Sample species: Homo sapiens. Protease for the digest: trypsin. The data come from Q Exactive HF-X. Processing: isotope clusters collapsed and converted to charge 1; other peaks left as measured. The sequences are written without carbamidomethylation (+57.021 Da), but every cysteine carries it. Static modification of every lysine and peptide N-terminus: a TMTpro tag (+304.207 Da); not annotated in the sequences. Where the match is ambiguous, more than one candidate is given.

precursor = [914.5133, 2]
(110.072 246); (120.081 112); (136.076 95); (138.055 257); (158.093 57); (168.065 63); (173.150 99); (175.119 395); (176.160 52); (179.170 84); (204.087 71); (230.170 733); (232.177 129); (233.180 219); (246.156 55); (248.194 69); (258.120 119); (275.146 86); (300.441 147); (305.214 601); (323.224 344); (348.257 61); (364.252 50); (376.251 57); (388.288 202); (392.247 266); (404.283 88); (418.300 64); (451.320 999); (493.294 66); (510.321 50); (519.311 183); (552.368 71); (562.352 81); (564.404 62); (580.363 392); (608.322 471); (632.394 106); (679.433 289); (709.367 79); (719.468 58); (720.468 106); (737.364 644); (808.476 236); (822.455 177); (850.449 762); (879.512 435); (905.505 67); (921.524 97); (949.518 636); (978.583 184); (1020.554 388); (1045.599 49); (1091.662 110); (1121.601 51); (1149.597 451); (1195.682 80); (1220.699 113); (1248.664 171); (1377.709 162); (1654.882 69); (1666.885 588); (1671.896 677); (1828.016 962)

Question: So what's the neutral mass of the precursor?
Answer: Evaluating 2 × (m/z − 1.00728) gives 1827.012 Da.

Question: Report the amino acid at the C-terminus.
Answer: Residue: lysine (K).

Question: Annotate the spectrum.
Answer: 451.320 y1+ | 580.363 y2+ | 679.433 y3+ | 808.476 y4+ | 879.512 y5+ | 978.583 y6+ | 1091.662 y7+ | 1220.699 y8+ | 392.247 b1+ | 493.294 b2+ | 608.322 b3+ | 737.364 b4+ | 850.449 b5+ | 949.518 b6+ | 1020.554 b7+ | 1149.597 b8+ | 1248.664 b9+ | 1377.709 b10+ | 562.352 y2-H2O+ | 364.252 a1+ | 709.367 a4+ | 822.455 a5+ | 921.524 a6+ | 1121.601 a8+ | 905.505 precursor-H2O++ | 1828.016 precursor+ | 305.214 cleaved tag

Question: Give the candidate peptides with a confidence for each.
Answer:
* STDELVAEVEK | 99%

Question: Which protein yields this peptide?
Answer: Clathrin heavy chain 2 (CLTCL1, P53675), residues 841 to 851; number of other genes with the same peptide: 1.

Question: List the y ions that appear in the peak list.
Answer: y1, y2, y3, y4, y5, y6, y7 and y8.